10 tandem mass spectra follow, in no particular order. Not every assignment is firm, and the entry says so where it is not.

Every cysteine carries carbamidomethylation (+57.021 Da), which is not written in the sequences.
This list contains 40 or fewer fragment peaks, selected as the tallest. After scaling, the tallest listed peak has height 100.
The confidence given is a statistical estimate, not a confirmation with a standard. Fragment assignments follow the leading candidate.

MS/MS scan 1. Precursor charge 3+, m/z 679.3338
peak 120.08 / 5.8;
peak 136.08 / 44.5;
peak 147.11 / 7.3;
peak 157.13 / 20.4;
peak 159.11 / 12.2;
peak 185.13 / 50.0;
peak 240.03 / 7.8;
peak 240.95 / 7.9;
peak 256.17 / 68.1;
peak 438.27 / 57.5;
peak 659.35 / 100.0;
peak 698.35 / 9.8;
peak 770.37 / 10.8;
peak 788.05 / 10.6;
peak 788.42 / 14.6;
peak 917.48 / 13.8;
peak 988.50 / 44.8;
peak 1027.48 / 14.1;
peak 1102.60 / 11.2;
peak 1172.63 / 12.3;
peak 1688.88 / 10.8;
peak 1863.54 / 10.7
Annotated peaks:
m/z 147.11: y1 +K
m/z 659.35: y9
m/z 185.13: b2 +LA
m/z 256.17: b3 +A
m/z 770.37: y10-NH3
m/z 157.13: a2
m/z 136.08: Y immonium
Candidate: LAAQAQCLTEYQGGAAAAGGK
Probability: 60%

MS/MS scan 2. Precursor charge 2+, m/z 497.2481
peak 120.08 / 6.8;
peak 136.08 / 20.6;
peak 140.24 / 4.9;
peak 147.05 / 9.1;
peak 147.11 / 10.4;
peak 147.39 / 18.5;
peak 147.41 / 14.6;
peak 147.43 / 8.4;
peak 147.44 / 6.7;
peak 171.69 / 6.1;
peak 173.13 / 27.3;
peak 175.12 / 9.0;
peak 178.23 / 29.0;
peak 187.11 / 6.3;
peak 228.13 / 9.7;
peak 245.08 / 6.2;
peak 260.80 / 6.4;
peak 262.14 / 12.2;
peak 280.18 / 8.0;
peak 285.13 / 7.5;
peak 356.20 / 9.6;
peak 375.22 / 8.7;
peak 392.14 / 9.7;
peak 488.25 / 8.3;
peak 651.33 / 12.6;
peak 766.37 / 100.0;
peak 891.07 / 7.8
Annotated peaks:
m/z 147.11: y1 +K
m/z 262.14: y2 +D
m/z 375.22: y3 +L
m/z 651.33: y5 +EF
m/z 766.37: y6 +D
m/z 228.13: b3 +GGI
m/z 488.25: precursor-H2O++
m/z 245.08: int. DE
m/z 392.14: int. DEF
m/z 120.08: F immonium
Candidate: GGIDEFLDK
Probability: 80%

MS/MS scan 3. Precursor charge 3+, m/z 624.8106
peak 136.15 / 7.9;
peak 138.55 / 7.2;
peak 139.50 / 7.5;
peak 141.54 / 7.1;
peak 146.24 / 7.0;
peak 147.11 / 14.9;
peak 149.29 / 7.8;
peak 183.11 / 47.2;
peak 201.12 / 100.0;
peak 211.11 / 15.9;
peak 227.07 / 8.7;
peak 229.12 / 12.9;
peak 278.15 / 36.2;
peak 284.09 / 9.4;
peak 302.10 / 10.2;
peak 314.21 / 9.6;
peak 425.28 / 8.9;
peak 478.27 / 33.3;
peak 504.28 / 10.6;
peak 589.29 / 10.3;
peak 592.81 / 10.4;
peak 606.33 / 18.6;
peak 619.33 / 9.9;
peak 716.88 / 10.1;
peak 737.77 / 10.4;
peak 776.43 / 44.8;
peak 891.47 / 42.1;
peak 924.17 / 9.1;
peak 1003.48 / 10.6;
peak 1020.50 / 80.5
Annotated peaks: none made
Candidate: not identified

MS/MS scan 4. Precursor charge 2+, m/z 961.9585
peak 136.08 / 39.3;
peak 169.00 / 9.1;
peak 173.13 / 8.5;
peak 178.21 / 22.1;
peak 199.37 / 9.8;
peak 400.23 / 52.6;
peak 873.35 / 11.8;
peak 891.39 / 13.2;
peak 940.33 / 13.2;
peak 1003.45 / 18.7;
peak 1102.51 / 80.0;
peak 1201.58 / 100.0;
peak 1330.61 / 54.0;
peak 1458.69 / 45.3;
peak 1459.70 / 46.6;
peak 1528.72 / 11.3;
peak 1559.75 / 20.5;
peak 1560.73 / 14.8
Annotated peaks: none made
Candidate: none found

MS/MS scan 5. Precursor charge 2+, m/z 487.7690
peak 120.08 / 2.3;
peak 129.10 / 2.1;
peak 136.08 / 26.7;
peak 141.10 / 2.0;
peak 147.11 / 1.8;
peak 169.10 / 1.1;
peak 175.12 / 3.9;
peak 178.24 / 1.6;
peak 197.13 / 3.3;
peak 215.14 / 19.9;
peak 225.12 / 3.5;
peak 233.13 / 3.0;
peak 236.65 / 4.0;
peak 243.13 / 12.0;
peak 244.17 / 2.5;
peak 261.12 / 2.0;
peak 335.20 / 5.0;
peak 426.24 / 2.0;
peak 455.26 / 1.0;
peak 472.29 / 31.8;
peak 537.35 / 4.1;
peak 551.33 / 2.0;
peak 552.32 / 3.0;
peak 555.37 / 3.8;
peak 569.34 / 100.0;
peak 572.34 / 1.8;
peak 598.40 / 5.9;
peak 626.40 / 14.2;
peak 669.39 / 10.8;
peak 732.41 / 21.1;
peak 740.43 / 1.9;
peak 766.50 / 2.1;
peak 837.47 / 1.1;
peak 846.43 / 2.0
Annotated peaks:
m/z 175.12: y1 +R
m/z 472.29: y4 +PLS
m/z 236.65: y4++
m/z 569.34: y5 +P
m/z 732.41: y6 +Y
m/z 243.13: b2 +EL
m/z 455.26: y4-NH3
m/z 551.33: y5-H2O
m/z 552.32: y5-NH3
m/z 225.12: b2-H2O
m/z 215.14: a2
m/z 233.13: int. YP-CO
m/z 261.12: int. YP
m/z 136.08: Y immonium
Candidate: ELYPPLSR
Probability: 85%

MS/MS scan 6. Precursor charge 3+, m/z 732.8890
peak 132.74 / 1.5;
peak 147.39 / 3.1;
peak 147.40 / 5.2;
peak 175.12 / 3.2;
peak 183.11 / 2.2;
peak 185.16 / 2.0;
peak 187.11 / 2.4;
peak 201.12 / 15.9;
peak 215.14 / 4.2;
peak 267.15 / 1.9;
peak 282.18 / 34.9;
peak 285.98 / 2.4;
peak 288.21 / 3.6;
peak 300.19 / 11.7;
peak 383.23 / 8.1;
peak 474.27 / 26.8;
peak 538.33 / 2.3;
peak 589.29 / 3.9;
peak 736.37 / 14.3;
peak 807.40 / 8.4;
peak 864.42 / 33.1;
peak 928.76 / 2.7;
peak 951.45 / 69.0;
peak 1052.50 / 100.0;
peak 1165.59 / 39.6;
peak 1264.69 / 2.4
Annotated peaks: none made
Candidate: no confident match

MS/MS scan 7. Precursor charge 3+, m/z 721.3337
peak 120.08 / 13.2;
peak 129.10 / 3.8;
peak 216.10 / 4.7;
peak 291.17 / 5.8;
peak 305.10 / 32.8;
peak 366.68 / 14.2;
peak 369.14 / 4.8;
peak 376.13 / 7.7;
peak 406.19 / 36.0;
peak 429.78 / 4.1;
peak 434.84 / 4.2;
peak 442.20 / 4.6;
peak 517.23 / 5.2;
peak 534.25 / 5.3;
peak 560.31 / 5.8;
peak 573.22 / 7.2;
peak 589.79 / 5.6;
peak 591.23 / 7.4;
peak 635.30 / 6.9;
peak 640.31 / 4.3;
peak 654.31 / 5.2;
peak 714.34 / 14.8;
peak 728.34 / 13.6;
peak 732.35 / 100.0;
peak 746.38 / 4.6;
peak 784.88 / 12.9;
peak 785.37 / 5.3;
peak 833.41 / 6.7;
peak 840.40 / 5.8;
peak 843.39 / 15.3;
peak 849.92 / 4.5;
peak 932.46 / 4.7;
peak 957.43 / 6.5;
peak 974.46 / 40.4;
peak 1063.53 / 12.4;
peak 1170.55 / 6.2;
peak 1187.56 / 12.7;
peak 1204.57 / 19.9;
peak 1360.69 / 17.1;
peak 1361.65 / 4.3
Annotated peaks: none made
Candidate: unassigned

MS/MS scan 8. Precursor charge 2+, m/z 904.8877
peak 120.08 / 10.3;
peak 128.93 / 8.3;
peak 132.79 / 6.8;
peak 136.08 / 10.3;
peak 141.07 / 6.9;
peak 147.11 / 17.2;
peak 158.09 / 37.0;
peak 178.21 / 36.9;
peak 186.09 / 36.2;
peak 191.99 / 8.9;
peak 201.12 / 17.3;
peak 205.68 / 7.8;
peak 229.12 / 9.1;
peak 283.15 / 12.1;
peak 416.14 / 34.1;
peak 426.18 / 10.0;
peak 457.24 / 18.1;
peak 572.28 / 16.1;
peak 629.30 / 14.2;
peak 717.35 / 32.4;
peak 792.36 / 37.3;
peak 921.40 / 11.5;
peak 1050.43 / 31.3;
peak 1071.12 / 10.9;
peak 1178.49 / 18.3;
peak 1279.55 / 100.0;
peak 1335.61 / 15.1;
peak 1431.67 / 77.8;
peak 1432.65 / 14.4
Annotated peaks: none made
Candidate: not identified

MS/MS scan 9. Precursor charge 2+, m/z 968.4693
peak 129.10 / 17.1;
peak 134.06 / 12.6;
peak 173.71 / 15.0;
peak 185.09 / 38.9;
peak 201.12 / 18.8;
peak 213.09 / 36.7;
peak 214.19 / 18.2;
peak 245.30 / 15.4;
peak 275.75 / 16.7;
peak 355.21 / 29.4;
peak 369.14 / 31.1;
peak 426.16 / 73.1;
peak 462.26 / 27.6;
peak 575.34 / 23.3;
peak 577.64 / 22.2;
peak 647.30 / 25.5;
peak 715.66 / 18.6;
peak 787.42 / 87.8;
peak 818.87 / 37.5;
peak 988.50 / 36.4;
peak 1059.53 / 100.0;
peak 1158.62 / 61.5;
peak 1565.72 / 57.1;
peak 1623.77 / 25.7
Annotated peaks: none made
Candidate: not identified

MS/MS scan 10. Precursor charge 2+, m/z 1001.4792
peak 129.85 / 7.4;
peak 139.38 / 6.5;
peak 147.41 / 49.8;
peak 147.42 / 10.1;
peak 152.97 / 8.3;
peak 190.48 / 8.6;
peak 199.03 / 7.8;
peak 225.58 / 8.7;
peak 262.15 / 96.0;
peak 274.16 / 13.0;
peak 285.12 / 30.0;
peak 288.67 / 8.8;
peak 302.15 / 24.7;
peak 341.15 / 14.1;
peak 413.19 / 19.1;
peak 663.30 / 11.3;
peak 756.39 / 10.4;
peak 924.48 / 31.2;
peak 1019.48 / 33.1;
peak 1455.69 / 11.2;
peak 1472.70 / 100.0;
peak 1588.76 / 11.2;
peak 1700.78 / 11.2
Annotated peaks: none made
Candidate: none found

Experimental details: The study covers Spodoptera frugiperda and Trichoplusia ni. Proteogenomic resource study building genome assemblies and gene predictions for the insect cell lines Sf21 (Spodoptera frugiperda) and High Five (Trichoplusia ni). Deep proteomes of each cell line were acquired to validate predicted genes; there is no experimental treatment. Cleavage enzyme: trypsin. Peaks come from MaxQuant's processed lists, in which most multiply charged fragments are given as 1+.